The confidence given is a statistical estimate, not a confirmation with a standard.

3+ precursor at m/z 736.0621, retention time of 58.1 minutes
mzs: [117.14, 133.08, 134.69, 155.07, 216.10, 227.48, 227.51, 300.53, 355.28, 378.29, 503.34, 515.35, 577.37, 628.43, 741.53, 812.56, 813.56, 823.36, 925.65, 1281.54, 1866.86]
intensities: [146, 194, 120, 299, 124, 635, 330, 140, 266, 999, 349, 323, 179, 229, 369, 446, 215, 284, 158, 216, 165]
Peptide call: YPSFADAASQADGLALIGVLVK
Certainty: 90%
Also possible: none
Mods: none; Molecular formula: C101H160N24O31; Theoretical neutral mass: 2205.1681 Da; Error: -1.7 ppm; Share of listed intensity explained: 33%; Cleavages seen: 6 of 21; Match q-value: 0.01; Organism: Bos taurus; Order taken from the database: Y1-A8, S9-G13, G18-K22
Peak labels: 515.35 = y5+, 628.43 = y6+, 741.53 = y7+, 812.56 = y8+, 925.65 = y9+, 823.36 = b8+, 1281.54 = b13+

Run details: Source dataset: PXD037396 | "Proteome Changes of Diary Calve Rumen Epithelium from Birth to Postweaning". Species of origin: Bos taurus. Sample details: strain: Holstein; material: rumen epithelium. The proteins had been digested by trypsin. MS/MS on Q Exactive HF, fragmentation by HCD.